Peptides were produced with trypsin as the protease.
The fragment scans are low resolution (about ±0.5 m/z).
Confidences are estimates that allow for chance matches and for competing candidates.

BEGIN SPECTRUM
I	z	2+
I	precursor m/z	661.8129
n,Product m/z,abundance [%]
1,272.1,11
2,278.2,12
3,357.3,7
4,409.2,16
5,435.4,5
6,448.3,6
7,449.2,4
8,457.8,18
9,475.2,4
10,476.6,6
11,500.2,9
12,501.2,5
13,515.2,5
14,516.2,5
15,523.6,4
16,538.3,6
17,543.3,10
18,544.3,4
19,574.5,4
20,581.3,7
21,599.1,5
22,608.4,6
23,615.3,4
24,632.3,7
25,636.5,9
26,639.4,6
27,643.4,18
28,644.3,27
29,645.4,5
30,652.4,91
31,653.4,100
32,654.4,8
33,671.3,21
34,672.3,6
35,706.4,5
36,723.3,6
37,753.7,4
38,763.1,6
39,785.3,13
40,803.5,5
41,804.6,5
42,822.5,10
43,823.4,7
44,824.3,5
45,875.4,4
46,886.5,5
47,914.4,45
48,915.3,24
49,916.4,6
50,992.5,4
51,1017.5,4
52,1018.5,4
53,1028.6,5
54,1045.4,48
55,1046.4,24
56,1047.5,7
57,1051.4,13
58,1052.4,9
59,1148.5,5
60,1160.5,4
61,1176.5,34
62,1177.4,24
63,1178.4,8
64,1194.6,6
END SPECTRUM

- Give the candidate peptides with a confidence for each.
  RDGTLQNEMMK
Estimated probability: 99%

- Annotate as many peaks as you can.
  {"272.1": "b(2)", "278.2": "y(2)", "409.2": "y(3)", "457.8": "b(8)^2", "538.3": "y(4)", "543.3": "b(5)", "544.3": "b(5) iso1", "643.4": "a(6)", "671.3": "b(6)", "672.3": "b(6) iso1", "785.3": "b(7)", "875.4": "y(7)-H2O", "914.4": "b(8)", "915.3": "b(8) iso1", "1017.5": "a(9)", "1045.4": "b(9)", "1046.4": "b(9) iso1", "1051.4": "y(9)", "1052.4": "y(9) iso1", "1176.5": "b(10)", "1177.4": "b(10) iso1"}